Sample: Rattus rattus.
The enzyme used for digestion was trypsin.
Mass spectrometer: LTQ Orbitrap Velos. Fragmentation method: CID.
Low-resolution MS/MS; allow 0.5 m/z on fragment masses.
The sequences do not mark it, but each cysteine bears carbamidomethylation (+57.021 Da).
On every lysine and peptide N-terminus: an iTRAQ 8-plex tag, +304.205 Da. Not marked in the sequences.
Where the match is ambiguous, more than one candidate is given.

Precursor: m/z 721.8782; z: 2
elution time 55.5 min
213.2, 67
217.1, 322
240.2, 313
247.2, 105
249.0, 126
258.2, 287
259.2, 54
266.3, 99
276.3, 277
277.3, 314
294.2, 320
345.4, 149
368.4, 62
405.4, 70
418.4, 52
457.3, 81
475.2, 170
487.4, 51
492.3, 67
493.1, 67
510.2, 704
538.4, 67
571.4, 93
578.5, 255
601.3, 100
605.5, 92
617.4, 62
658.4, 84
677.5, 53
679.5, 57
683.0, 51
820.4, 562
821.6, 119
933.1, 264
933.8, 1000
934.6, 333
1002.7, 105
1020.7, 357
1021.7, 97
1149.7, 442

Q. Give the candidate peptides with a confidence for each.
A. LCELLSEQF (0.99)

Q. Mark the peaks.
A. 276.3 (y2-18), 294.2 (y2), 405.4 (y3-18), 418.4 (b1), 492.3 (y4-18), 510.2 (y4), 578.5 (b2), 679.5 (a3), 820.4 (b4), 821.6 (b4 iso1), 933.8 (b5), 934.6 (b5 iso1), 1002.7 (b6-18), 1020.7 (b6), 1021.7 (b6 iso1), 1149.7 (b7)

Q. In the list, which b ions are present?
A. b1, b2, b4, b5, b6 and b7.

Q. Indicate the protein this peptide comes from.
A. AP-2 complex subunit alpha-2 (Ap2a2, P18484, Rattus norvegicus), residues 930 to 938.

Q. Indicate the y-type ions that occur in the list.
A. y2 and y4.